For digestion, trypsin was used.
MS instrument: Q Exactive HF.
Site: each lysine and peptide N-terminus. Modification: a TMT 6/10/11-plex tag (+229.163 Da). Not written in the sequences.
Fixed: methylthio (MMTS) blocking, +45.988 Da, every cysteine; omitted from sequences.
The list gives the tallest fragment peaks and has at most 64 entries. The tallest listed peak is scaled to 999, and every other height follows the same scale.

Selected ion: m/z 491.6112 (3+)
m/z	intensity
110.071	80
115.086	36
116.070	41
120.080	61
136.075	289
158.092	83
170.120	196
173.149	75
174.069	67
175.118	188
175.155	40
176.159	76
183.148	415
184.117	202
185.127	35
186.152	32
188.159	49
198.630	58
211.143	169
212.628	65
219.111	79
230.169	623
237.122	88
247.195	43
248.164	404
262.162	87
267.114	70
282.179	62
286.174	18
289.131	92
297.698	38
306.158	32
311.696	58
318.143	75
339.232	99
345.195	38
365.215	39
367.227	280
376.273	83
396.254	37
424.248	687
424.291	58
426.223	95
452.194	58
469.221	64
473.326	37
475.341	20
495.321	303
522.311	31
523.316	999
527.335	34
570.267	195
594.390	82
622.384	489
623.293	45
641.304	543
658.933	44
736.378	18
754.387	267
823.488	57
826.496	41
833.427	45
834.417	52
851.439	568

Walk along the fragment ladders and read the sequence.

Precursor m/z 491.6112 at 3+ works out to 1471.812 Da neutral mass.

Reading from the C-terminal end, the y series starts at water plus a proton (19.018):
y1 175.118: +156.100 = R
y2 306.158: +131.040 = M
y3 469.221: +163.063 = Y
y4 570.267: +101.046 = T
y5 641.304: +71.037 = A
y6 754.387: +113.083 = L/I
y7 851.439: +97.052 = P
MH+ exceeds the last y ion by 621.38, corresponding to a gap, not read here

The b series is read from the N-terminus and starts from a proton (1.007):
b1 367.227: +366.220 = H with the terminal +229.16
b2 424.248: +57.021 = G
b3 523.316: +99.068 = V
b4 622.384: +99.068 = V

HGVVPLATYMR matches; calculated mass 1471.817 Da. The steps do not tell L from I, so the letters chosen there are not shown by the ladders.

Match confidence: near certain, 99%
Fragment assignments:
175.12,y1+ +R
306.16,y2+ +M
469.22,y3+ +Y
570.27,y4+ +T
641.30,y5+ +A
754.39,y6+ +L
851.44,y7+ +P
426.22,y7++
367.23,b1+ +H
184.12,b1++
424.25,b2+ +G
212.63,b2++
523.32,b3+ +V
262.16,b3++
622.38,b4+ +V
311.70,b4++
158.09,y1-NH3+
289.13,y2-NH3+
452.19,y3-NH3+
623.29,y5-H2O+
736.38,y6-H2O+
833.43,y7-H2O+
834.42,y7-NH3+
339.23,a1+
396.25,a2+
495.32,a3+
594.39,a4+
183.15,internal PL-CO
185.13,internal LA
211.14,internal PL
282.18,internal PLA
286.17,internal LAT
110.07,imm H
136.08,imm Y
230.17,cleaved tag